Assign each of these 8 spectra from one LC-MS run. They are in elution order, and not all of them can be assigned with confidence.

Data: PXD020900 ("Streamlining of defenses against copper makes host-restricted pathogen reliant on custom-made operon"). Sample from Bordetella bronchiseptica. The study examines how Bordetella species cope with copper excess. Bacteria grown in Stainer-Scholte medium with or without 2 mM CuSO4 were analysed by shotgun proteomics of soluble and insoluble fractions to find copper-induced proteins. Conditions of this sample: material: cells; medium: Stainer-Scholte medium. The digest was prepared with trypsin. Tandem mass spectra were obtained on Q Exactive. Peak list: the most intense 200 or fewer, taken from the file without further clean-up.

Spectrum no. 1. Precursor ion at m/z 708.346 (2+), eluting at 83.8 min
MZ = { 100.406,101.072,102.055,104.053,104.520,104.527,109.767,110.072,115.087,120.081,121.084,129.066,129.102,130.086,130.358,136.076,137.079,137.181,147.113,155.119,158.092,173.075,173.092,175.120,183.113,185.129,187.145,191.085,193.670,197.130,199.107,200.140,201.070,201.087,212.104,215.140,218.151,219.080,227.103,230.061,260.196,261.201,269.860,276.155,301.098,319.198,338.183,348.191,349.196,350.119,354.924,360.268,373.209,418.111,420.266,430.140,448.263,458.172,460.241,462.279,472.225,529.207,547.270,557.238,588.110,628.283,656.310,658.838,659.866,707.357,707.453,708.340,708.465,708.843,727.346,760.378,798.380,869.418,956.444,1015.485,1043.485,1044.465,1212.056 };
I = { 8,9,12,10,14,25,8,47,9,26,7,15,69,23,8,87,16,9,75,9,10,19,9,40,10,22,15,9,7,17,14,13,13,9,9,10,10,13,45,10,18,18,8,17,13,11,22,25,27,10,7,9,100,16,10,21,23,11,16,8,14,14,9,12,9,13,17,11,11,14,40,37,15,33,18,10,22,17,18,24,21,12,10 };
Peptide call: M[+15.9949]AGAE[-18.0106]VVAAASSPEK
Conf.: strong
Backbone bonds with an ion: 11 of 14; Source protein: Chlorophyll synthesis pathway protein BchC (L490_0932, A0ABR4RH52)
Assignments:
| m/z | ion |
|---|---|
| 102.06 | imm. E |
| 104.05 | imm. M |
| 129.10 | y1-H2O |
| 130.09 | y1-NH3 |
| 147.11 | y1 |
| 191.09 | a2 |
| 201.07 | b2-H2O |
| 212.10 | b3-CH4SO |
| 219.08 | b2 |
| 276.16 | y2 |
| 373.21 | y3 |
| 458.17 | b5 |
| 460.24 | y4 |
| 547.27 | y5 |
| 557.24 | b6 |
| 656.31 | b7 |
| 727.35 | b8 |
| 760.38 | y8 |
| 798.38 | b9 |
| 869.42 | b10 |
| 956.44 | b11 |
| 1015.49 | a12 |
| 1043.49 | b12 |

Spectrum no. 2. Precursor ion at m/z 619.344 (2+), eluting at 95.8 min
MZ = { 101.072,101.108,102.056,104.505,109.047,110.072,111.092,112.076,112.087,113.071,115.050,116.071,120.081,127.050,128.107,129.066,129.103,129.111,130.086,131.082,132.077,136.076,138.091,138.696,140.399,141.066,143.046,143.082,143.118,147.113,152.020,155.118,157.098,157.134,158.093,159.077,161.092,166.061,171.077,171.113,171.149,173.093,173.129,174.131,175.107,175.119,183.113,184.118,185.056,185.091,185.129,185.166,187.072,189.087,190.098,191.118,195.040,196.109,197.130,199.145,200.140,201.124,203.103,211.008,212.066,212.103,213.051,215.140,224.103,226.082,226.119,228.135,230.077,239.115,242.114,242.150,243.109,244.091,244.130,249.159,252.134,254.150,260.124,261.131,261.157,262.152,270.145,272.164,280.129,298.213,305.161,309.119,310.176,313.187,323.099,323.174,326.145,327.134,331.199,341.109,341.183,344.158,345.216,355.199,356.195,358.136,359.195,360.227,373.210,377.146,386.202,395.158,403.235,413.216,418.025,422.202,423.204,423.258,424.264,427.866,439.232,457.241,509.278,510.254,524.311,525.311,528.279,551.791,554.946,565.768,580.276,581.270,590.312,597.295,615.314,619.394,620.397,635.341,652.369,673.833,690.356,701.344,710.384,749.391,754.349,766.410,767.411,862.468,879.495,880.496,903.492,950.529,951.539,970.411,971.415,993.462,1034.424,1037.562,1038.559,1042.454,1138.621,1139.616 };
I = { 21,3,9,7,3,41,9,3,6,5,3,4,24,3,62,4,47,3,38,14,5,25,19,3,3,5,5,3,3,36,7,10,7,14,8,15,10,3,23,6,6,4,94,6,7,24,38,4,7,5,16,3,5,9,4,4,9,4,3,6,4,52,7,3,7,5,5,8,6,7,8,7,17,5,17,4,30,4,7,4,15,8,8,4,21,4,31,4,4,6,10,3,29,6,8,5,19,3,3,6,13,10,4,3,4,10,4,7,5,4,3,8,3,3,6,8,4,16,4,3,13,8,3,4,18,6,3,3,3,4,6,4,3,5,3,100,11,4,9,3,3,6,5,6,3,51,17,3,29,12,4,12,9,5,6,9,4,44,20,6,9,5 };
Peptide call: VTSAINQTLYK
Conf.: very strong
Backbone bonds with an ion: 10 of 10; Source protein: Tripartite tricarboxylate transporter family receptor (L490_1500, A0ABR4R8Y7)
Assignments:
| m/z | ion |
|---|---|
| 101.07 | imm. Q |
| 101.11 | imm. K |
| 129.10 | y1-H2O |
| 130.09 | y1-NH3 |
| 136.08 | imm. Y |
| 147.11 | y1 |
| 173.13 | a2 |
| 174.13 | a2 isotope |
| 183.11 | b2-H2O |
| 184.12 | b2-H2O isotope |
| 201.12 | b2 |
| 242.11 | internal TSA-H2O |
| 260.12 | internal TSA |
| 270.15 | b3-H2O |
| 310.18 | y2 |
| 326.15 | internal NQT-H2O |
| 331.20 | a4 |
| 341.18 | b4-H2O |
| 344.16 | internal NQT |
| 356.20 | internal INQ |
| 359.20 | b4 |
| 373.21 | internal TSAI |
| 386.20 | internal SAIN |
| 423.26 | y3 |
| 424.26 | y3 isotope |
| 457.24 | internal INQT |
| 524.31 | y4 |
| 525.31 | y4 isotope |
| 635.34 | y5-NH3 |
| 652.37 | y5 |
| 749.39 | y6-NH3 |
| 766.41 | y6 |
| 767.41 | y6 isotope |
| 862.47 | y7-NH3 |
| 879.50 | y7 |
| 880.50 | y7 isotope |
| 950.53 | y8 |
| 951.54 | y8 isotope |
| 1037.56 | y9 |
| 1038.56 | y9 isotope |
| 1138.62 | y10 |
| 1139.62 | y10 isotope |

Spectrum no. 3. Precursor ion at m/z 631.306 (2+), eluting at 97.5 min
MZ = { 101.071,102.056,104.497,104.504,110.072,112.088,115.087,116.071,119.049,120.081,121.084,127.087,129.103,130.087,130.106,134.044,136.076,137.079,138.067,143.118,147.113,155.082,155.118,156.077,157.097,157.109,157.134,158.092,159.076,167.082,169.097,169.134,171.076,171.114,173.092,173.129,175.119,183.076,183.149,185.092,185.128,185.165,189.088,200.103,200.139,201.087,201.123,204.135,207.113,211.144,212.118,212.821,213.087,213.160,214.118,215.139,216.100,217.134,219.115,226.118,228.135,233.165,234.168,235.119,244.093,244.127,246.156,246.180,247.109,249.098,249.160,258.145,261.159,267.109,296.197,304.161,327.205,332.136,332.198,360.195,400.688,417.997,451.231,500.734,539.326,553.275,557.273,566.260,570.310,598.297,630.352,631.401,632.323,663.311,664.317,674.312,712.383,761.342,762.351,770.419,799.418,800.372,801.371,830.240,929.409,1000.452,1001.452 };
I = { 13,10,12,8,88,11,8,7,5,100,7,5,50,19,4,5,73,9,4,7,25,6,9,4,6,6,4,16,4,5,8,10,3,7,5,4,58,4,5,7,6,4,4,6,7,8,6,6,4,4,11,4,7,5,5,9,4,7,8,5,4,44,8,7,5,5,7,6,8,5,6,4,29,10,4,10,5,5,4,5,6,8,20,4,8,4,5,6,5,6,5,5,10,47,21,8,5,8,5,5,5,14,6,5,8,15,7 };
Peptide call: FLAEHPDFER selected as M+1
Conf.: very strong
Backbone bonds with an ion: 9 of 9; Source protein: NOL1/NOP2/sun family protein (L490_1982, A0ABR4RCX3)
Assignments:
| m/z | ion |
|---|---|
| 102.06 | imm. E |
| 110.07 | imm. H |
| 112.09 | imm. R-NH3 |
| 120.08 | imm. F |
| 121.08 | imm. F isotope |
| 157.11 | y1-H2O |
| 157.13 | internal LA-CO |
| 158.09 | y1-NH3 |
| 173.09 | internal AE-CO |
| 175.12 | y1 |
| 183.08 | internal AE-H2O |
| 185.09 | internal PD-CO |
| 185.13 | internal LA |
| 201.09 | internal AE |
| 213.09 | internal PD |
| 233.17 | a2 |
| 234.17 | a2 isotope |
| 235.12 | internal HP |
| 249.10 | internal EH-H2O |
| 261.16 | b2 |
| 267.11 | internal EH |
| 304.16 | y2 |
| 332.20 | b3 |
| 400.69 | y6++ |
| 451.23 | y3 |
| 500.73 | y8++ |
| 557.27 | y9++ |
| 566.26 | y4 |
| 598.30 | b5 |
| 663.31 | y5 |
| 664.32 | y5 isotope |
| 800.37 | y6 |
| 801.37 | y6 isotope |
| 929.41 | y7 |
| 1000.45 | y8 |
| 1001.45 | y8 isotope |

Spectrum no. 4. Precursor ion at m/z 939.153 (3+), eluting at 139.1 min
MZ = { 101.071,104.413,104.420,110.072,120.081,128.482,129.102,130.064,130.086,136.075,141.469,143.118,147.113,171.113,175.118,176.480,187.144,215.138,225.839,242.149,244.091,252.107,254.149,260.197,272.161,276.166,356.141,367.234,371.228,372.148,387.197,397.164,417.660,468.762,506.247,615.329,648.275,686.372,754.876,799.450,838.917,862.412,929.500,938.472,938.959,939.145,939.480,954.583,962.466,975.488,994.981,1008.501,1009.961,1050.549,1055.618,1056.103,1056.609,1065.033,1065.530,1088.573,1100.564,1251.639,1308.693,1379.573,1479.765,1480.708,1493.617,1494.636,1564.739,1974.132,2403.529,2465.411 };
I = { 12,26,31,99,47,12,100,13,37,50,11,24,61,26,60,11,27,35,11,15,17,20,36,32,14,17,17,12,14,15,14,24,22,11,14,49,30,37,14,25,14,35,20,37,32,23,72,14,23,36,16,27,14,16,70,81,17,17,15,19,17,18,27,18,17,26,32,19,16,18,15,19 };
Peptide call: KRPANTFNYASTGVGSLNHLAPEELK selected as M+1
Conf.: strong
Backbone bonds with an ion: 8 of 25; Source protein: Tripartite tricarboxylate transporter family receptor (L490_4003, A0ABR4RAA5)
Assignments:
| m/z | ion |
|---|---|
| 110.07 | imm. H |
| 120.08 | imm. F |
| 129.10 | y1-H2O |
| 130.09 | y1-NH3 |
| 136.08 | imm. Y |
| 147.11 | y1 |
| 260.20 | y2 |
| 371.23 | y3-H2O |
| 468.76 | y8++ |
| 615.33 | y5 |
| 686.37 | y6 |
| 799.45 | y7 |
| 929.50 | b8 |
| 1008.50 | b19++ |
| 1050.55 | y9 |
| 1065.03 | b20++ |
| 1065.53 | b20++ isotope |
| 1100.56 | b21++ |

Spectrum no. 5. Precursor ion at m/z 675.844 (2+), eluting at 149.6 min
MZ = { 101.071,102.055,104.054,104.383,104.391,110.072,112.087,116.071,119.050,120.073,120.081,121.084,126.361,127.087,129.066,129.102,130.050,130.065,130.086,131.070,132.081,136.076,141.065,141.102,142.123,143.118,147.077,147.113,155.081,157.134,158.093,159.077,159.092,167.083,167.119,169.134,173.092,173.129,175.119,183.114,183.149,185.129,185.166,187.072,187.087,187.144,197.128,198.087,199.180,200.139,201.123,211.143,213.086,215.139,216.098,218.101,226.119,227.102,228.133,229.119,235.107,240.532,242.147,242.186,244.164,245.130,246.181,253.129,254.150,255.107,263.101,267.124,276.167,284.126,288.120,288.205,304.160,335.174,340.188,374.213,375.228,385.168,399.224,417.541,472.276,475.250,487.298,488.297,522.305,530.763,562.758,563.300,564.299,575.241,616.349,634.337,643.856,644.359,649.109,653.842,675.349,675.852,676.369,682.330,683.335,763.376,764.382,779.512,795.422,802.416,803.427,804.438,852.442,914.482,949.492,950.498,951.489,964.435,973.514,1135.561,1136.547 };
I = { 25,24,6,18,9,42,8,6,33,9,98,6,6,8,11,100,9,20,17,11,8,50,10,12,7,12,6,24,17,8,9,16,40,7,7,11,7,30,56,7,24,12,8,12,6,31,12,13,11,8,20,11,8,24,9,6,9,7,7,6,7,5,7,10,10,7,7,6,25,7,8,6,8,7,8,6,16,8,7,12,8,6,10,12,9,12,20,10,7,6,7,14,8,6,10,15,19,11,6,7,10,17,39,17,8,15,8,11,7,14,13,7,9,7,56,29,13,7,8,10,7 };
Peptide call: LTGEPGIC[+57.0215]FVTR selected as M+1
Conf.: strong
Backbone bonds with an ion: 8 of 11; Source protein: Thiamine pyrophosphate enzyme, N-terminal TPP binding domain protein (L490_2452, A0ABR4RIT9)
Assignments:
| m/z | ion |
|---|---|
| 102.06 | imm. E |
| 112.09 | imm. R-NH3 |
| 120.08 | imm. F |
| 121.08 | imm. F isotope |
| 158.09 | y1-NH3 |
| 175.12 | y1 |
| 187.14 | a2 |
| 197.13 | b2-H2O |
| 215.14 | b2 |
| 244.16 | a3 |
| 254.15 | b3-H2O |
| 276.17 | y2 |
| 284.13 | internal GEP |
| 288.12 | internal TGE |
| 475.25 | y8++ |
| 522.31 | y4 |
| 530.76 | y9-H2O++ |
| 675.35 | prec++ |
| 675.85 | prec++ isotope |
| 682.33 | y5 |
| 683.34 | y5 isotope |
| 795.42 | y6 |
| 852.44 | y7 |
| 949.49 | y8 |
| 950.50 | y8 isotope |
| 1135.56 | y10 |

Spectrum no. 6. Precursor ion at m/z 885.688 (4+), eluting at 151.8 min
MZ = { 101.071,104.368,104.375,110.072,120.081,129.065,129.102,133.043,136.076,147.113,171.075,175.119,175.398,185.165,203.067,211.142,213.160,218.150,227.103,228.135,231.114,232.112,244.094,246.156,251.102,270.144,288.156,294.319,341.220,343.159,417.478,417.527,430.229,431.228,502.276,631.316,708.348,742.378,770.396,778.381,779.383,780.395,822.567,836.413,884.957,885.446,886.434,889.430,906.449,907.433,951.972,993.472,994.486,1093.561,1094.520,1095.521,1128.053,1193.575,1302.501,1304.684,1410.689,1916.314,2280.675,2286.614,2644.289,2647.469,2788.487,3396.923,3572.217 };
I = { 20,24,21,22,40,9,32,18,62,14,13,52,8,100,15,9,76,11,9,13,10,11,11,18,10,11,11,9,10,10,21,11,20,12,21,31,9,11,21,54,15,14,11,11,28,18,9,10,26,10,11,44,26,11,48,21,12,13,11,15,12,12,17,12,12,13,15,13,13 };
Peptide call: LVVNEIAPRPHNSGHYTIDAC[+57.0215]VTSQFEQQAR selected as M+2
Conf.: weak
Could also be: LVVNEIAPRPHN[+0.9840]SGHYTIDAC[+57.0215]VTSQFEQQAR selected as M+1 (very weak); LVVN[+0.9840]EIAPRPHNSGHYTIDAC[+57.0215]VTSQFEQQAR selected as M+1 (very weak)
Source protein: N5-carboxyaminoimidazole ribonucleotide synthase (purK, A0ABR4R8L6)
Assignments for the leading candidate:
| m/z | ion |
|---|---|
| 101.07 | imm. Q |
| 110.07 | imm. H |
| 120.08 | imm. F |
| 133.04 | imm. C(cam) |
| 136.08 | imm. Y |
| 175.12 | y1 |
| 185.17 | a2 |
| 213.16 | b2 |
| 244.09 | internal NE |
| 246.16 | y2 |
| 270.14 | internal VTS-H2O |
| 288.16 | internal VTS |
| 343.16 | internal VNE |
| 502.28 | y4 |
| 631.32 | y5 |
| 778.38 | y6 |
| 779.38 | y6 isotope |
| 906.45 | y7 |
| 993.47 | y8 |
| 1094.52 | y9 |
| 1095.52 | y9 isotope |
| 1193.58 | y10 |

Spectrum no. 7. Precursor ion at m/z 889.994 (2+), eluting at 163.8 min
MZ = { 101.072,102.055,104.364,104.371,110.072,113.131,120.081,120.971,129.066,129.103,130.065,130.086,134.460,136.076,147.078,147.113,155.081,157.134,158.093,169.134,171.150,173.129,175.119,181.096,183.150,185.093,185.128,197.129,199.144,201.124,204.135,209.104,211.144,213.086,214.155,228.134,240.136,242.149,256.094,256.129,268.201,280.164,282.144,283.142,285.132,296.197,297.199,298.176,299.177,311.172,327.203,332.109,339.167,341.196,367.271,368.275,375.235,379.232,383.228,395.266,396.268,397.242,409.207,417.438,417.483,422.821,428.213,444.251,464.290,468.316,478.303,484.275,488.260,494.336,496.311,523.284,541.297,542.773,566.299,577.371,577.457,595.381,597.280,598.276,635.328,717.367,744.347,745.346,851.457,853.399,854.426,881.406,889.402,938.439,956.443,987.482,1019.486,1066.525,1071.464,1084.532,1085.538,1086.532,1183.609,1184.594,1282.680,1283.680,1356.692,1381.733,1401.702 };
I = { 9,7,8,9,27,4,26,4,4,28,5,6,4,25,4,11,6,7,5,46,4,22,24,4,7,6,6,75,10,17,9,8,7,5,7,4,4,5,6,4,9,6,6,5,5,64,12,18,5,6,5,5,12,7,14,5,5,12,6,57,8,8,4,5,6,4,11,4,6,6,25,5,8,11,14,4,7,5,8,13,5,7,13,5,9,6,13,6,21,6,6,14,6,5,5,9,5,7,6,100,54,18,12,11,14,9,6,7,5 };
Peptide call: SLPVVVVPGASHFFHGK selected as M+1
Conf.: very strong
Backbone bonds with an ion: 12 of 16; Source protein: Alpha/beta hydrolase family protein (L490_5023, A0ABR4RFQ0)
Assignments:
| m/z | ion |
|---|---|
| 110.07 | imm. H |
| 120.08 | imm. F |
| 129.10 | y1-H2O |
| 130.09 | y1-NH3 |
| 147.11 | y1 |
| 173.13 | a2 |
| 201.12 | b2 |
| 204.14 | y2 |
| 280.16 | b3-H2O |
| 296.20 | internal PVV |
| 297.20 | internal PVV isotope |
| 298.18 | b3 |
| 299.18 | b3 isotope |
| 341.20 | y3 |
| 379.23 | b4-H2O |
| 395.27 | internal PVVV |
| 396.27 | internal PVVV isotope |
| 397.24 | b4 |
| 468.32 | a5 |
| 478.30 | b5-H2O |
| 488.26 | y4 |
| 494.34 | internal PVVVV |
| 496.31 | b5 |
| 542.77 | y10++ |
| 577.37 | b6-H2O |
| 595.38 | b6 |
| 597.28 | internal PGASHF |
| 635.33 | y5 |
| 987.48 | y9 |
| 1066.53 | y10-H2O |
| 1084.53 | y10 |
| 1085.54 | y10 isotope |
| 1086.53 | y10 2nd isotope |
| 1183.61 | y11 |
| 1282.68 | y12 |
| 1283.68 | y12 isotope |
| 1381.73 | y13 |

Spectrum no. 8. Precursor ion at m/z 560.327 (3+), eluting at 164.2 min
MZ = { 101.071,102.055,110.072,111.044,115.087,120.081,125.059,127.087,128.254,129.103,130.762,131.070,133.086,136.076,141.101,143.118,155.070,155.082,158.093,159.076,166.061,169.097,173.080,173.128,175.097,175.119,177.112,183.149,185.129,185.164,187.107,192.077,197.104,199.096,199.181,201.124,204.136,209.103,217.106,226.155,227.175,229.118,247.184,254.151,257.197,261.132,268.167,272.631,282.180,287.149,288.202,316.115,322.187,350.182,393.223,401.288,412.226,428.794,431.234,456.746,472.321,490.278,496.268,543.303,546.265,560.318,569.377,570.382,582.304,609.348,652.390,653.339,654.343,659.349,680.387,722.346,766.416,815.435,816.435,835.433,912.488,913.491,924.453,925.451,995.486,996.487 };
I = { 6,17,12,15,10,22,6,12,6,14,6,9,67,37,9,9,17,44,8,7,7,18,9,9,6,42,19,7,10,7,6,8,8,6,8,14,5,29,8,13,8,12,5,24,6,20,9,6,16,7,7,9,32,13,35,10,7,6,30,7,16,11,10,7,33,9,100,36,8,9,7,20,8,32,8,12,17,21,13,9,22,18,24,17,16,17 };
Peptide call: GRPQGLAEDALPALIR selected as M+2
Conf.: strong
Backbone bonds with an ion: 10 of 15; Source protein: Peptidase, M61 glycyl aminopeptidase family protein (L490_4441, A0ABR4RLR6)
Assignments:
| m/z | ion |
|---|---|
| 101.07 | imm. Q |
| 102.06 | imm. E |
| 158.09 | y1-NH3 |
| 175.12 | y1 |
| 197.10 | b2-NH3 |
| 282.18 | internal ALP |
| 288.20 | y2 |
| 316.12 | internal AED |
| 401.29 | y3 |
| 472.32 | y4 |
| 490.28 | y9-H2O++ |
| 496.27 | b5 |
| 569.38 | y5 |
| 570.38 | y5 isotope |
| 609.35 | b6 |
| 652.39 | a7 |
| 680.39 | b7 |
| 924.45 | b9 |
| 925.45 | b9 isotope |
| 995.49 | b10 |
| 996.49 | b10 isotope |